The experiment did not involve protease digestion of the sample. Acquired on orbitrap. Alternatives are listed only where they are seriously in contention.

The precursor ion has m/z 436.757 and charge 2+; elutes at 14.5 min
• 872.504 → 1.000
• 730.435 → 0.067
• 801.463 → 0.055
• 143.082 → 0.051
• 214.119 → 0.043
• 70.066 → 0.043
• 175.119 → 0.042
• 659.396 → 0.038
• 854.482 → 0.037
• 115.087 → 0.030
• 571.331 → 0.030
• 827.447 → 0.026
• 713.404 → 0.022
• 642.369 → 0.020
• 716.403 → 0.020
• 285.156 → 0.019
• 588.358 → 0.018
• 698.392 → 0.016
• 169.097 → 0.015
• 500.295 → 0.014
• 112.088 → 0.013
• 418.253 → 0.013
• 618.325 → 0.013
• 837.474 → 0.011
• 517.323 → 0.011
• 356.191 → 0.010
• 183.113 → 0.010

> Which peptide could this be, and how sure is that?
AAAAAVSRR [0.99]

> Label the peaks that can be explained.
175.12 = y1; 418.25 = y3; 517.32 = y4; 588.36 = y5; 659.40 = y6; 730.44 = y7; 801.46 = y8; 143.08 = b2; 214.12 = b3; 285.16 = b4; 356.19 = b5; 698.39 = b8; 500.30 = y4-NH3; 571.33 = y5-NH3; 642.37 = y6-NH3; 713.40 = y7-NH3; 115.09 = a2; 872.50 = precursor; 112.09 = imm. R-NH3

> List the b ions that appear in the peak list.
b2, b3, b4, b5 and b8.

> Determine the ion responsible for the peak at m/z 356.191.
The identity of the m/z 356.191 peak is b5: the first 5 residues (AAAAA), charge 1+.

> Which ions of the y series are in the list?
y1, y3, y4, y5, y6, y7 and y8.

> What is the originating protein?
E3 ubiquitin-protein ligase ZFP91 (ZFP91, Q96JP5), residues 63 to 71.